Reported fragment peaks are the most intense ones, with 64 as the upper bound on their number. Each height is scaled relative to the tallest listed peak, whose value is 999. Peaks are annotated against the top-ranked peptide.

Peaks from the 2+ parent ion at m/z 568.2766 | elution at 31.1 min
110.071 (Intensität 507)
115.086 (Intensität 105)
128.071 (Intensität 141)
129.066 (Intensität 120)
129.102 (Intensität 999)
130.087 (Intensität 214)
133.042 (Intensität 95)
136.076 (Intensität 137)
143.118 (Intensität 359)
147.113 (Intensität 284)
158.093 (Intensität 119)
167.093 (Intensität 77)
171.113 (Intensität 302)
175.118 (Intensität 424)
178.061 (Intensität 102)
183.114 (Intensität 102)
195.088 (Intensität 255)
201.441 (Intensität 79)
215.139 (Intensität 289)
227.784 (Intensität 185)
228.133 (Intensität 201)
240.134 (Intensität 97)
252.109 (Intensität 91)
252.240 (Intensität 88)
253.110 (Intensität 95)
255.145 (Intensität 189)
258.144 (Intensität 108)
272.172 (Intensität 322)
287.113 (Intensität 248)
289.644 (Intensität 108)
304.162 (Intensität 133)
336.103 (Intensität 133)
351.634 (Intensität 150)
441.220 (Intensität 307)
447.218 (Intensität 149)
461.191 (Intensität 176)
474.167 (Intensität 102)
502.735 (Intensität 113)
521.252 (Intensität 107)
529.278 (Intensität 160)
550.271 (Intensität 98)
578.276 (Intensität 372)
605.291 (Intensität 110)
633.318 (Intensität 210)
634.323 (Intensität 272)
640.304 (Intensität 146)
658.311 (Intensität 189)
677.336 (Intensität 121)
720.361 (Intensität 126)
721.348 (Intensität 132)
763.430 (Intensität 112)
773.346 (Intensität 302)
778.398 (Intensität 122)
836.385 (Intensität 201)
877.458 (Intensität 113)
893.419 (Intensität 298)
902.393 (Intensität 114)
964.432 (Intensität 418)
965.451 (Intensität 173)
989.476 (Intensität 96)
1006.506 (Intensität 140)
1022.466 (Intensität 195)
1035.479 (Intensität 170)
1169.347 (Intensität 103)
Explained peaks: Imm-H = 110.071 | y1-NH3 = 158.093 | y1 = 175.118 | a2 = 215.139 | y4++ = 289.644 | y2 = 304.162 | y3 = 441.220 | y7++ = 447.218 | y8-H2O++ = 502.735 | y4 = 578.276 | y5 = 677.336 | y6 = 778.398 | y7 = 893.419 | y8 = 1022.466
Proposed peptide: LEDTVHHER [secure, 99%]
Calculated monoisotopic mass: 1134.5418 Da; Precursor error: -2.8 ppm; Backbone bonds with an ion: 8 of 8; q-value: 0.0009; Order taken from the database: none

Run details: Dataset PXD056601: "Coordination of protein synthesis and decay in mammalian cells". Origin (species): Mus musculus. Cleavage enzyme: trypsin. How were the spectra acquired? On Orbitrap Exploris 480, using HCD.